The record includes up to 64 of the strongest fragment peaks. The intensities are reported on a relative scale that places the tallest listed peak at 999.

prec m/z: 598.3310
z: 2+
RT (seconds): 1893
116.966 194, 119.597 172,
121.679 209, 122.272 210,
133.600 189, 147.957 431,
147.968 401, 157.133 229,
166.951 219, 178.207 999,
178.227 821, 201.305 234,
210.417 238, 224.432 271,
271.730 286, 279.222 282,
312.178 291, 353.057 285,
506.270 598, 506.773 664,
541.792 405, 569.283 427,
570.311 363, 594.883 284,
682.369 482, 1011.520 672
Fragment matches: 312.178 = y2 +HR, 569.283 = y4 +QE, 682.369 = y5 +L, 1011.520 = y7 +SK(gg), 506.270 = y7++, 541.792 = y8++ +A, 157.133 = a2, 506.773 = y7++ M+1
First choice: LASK(gg)LQEHR
Est. probability: 99%
Modified residues: a diglycine remnant of ubiquitin on K4 | Formula: C50H86N18O16 | Monoisotopic mass: 1194.6469 Da | Mass error: +0.4 ppm | Explained intensity: 38% | Backbone bonds with an ion: 5 of 8 | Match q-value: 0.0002 | Taxon: Homo sapiens | Measured neutral mass: 1194.647 Da | Residues whose order the peaks leave open: S3-K4, Q6-E7, H8-R9

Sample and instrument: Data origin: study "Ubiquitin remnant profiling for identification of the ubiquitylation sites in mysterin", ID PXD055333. The analysed material came from Homo sapiens. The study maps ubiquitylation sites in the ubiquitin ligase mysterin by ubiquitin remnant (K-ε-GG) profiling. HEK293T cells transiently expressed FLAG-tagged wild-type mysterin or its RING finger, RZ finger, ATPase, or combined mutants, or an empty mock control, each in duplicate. Experimental condition: strain: HEK293T; material: cells; genotype: mysterin ATPase mutant (K2426A/K2775A) overexpression; extract: K-ε-GG ubiquitin remnant peptide enrichment. Digest: trypsin. Tandem mass spectra were obtained on Orbitrap Fusion Lumos by means of HCD fragmentation.